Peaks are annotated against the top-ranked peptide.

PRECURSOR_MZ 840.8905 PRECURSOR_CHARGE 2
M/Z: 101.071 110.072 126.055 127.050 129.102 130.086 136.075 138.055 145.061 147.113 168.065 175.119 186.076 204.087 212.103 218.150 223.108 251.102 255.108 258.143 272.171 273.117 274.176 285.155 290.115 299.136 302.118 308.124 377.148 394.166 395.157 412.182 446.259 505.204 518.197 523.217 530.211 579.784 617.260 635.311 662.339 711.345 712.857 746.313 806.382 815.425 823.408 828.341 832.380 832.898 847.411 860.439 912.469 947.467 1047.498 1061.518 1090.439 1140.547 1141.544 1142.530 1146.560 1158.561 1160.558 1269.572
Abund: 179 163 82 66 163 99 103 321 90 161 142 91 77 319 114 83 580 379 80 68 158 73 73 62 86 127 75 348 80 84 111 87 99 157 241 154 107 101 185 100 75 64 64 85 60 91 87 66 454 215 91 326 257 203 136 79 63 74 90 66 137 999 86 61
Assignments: 101.071: immonium Q, 127.050: internal-GS-H2O, 129.102: y_1-H2O, 130.086: y_1-NH3, 136.075: immonium Y, 145.061: internal-GS, 147.113: y_1, 212.103: internal-PN, 218.150: y_2, 223.108: a_2, 251.102: b_2, 255.108: internal-GSQ-H2O, 273.117: internal-GSQ, 290.115: b_3-H2O, 299.136: internal-PNS, 308.124: b_3, 377.148: b_4-H2O, 395.157: b_4, 446.259: y_4, 505.204: b_5-H2O, 523.217: b_5, 530.211: internal-PTSED, 579.784: y_11 2+, 662.339: y_6, 832.380: prec-NH3 2+, 860.439: y_8, 947.467: y_9, 1061.518: y_10, 1140.547: y_11-H2O, 1141.544: y_11-NH3, 1158.561: y_11
Proposed peptides:
  SYGSQPNSPTSEDLAK, very strong, 99%
Molecular formula: C70H109N19O29
Calculated monoisotopic mass: 1679.7639 Da
Error: +1.5 ppm
Share of listed intensity explained: 60%
Protein's organism: Mus musculus
Order taken from the database: S1-Y2, P9-T10, S11-E12, D13-L14

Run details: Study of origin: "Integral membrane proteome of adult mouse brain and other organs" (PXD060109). The origin of the sample is Mus musculus. Conditions of this sample: genotype: wild type; material: kidney; extract: integral membrane fraction (carbonate-extracted); time: adult. Cleaved with trypsin.